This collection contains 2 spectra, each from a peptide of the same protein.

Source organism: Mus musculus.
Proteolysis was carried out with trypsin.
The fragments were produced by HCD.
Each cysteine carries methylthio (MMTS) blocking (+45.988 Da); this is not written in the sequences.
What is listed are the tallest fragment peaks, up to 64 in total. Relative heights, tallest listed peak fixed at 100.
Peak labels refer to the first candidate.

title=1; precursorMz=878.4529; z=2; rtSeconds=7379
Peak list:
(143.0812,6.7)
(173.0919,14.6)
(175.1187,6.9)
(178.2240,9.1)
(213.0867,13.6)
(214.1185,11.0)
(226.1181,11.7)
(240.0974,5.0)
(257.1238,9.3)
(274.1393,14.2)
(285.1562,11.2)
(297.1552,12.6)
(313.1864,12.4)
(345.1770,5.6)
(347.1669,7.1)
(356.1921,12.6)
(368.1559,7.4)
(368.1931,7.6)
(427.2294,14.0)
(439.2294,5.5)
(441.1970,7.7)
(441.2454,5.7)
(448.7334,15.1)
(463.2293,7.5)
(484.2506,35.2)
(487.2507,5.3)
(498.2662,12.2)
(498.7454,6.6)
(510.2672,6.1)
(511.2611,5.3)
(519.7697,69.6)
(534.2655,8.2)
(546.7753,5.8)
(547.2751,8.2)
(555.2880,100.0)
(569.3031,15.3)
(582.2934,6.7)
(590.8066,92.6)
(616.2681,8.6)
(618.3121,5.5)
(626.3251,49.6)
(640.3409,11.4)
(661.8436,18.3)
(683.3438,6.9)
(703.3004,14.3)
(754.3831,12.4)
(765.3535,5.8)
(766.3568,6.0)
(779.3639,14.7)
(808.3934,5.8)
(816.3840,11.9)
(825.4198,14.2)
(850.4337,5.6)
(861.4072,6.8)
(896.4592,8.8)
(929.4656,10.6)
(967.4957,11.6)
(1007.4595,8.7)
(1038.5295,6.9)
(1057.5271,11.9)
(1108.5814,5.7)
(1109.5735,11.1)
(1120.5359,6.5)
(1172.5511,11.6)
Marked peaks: {"313.1864": "b3", "441.2454": "b4", "569.3031": "b5", "640.3409": "b6", "754.3831": "b7", "825.4198": "b8", "896.4592": "b9", "967.4957": "b10", "1038.5295": "b11", "1109.5735": "b12", "173.0919": "y2-H2O", "274.1393": "y3-H2O", "345.1770": "y4-H2O", "487.2507": "y6-H2O", "808.3934": "b8-NH3"}
Assignment: LAQQQANAAAAAAAAAATAT
Reliability: 99%

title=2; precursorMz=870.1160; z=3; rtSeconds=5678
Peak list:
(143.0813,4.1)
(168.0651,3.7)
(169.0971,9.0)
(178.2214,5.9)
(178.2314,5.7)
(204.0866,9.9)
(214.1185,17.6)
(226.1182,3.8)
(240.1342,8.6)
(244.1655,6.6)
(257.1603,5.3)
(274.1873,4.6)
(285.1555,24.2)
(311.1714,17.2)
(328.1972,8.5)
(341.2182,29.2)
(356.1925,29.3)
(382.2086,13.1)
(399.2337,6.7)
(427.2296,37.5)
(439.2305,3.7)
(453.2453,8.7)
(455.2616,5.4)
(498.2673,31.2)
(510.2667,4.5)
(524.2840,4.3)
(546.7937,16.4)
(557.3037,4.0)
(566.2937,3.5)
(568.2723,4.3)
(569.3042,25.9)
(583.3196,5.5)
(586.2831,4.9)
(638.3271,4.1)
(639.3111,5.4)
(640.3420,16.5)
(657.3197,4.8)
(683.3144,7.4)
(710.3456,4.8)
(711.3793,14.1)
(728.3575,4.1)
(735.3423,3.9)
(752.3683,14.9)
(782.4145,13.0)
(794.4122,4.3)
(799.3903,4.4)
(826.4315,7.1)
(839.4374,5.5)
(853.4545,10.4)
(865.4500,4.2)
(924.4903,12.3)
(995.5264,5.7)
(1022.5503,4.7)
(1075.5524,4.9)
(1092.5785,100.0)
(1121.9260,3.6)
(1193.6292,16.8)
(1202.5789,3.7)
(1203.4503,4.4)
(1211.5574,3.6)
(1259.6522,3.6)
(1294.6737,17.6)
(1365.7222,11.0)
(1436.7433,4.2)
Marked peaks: {"244.1655": "y2", "341.2182": "y3", "455.2616": "y4", "583.3196": "y5", "782.4145": "y7", "853.4545": "y8", "924.4903": "y9", "995.5264": "y10", "1092.5785": "y11", "546.7937": "y11++", "1193.6292": "y12", "1294.6737": "y13", "1365.7222": "y14", "1436.7433": "y15", "143.0813": "b2", "214.1185": "b3", "285.1555": "b4", "356.1925": "b5", "427.2296": "b6", "498.2673": "b7", "569.3042": "b8", "640.3420": "b9", "711.3793": "b10", "566.2937": "y5-NH3", "1075.5524": "y11-NH3", "794.4122": "b11-H2O", "865.4500": "b12-H2O", "257.1603": "a4", "328.1972": "a5", "399.2337": "a6", "169.0971": "internal PA", "240.1342": "internal PAA", "311.1714": "internal PAAA", "382.2086": "internal PAAAA", "510.2667": "internal PAAAAQ"}
Assignment: AAAAAAAAAATATSTAATTPAAAAQQNPPK
Reliability: 99%

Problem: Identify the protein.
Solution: F-box-like/WD repeat-containing protein TBL1X (Tbl1x, Q9QXE7).

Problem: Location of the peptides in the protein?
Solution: LAQQQANAAAAAAAAAATAT (103-122), AAAAAAAAAATATSTAATTPAAAAQQNPPK (110-139).

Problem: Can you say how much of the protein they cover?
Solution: 37 out of 527 residues (7%).